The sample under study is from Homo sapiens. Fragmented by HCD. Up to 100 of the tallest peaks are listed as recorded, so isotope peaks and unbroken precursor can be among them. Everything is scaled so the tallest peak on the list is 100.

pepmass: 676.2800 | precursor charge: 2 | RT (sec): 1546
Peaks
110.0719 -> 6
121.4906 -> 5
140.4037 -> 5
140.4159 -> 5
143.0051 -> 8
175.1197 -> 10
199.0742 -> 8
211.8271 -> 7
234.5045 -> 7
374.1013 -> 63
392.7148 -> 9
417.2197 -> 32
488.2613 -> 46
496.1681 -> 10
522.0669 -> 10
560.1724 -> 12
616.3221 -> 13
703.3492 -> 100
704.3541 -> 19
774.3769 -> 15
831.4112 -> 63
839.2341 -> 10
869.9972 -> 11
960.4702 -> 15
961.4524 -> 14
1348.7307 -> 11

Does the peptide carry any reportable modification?
Yes. Modification(s): oxidation on M3.

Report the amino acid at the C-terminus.
Residue: arginine (R).

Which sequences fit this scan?
1) EDM[Oxidation]EGASQANQR (good, 90%)

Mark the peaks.
m/z 175.1197: y1
m/z 417.2197: y3
m/z 488.2613: y4
m/z 616.3221: y5
m/z 703.3492: y6
m/z 774.3769: y7
m/z 831.4112: y8
m/z 960.4702: y9
m/z 374.1013: b3-H2O
m/z 560.1724: b5-H2O
m/z 704.3541: y6 iso1

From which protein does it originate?
WD and tetratricopeptide repeats protein 1 (WDTC1, Q8N5D0), residues 622 to 633.

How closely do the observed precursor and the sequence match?
The error is -1.2 ppm, given a calculated m/z of 676.2808.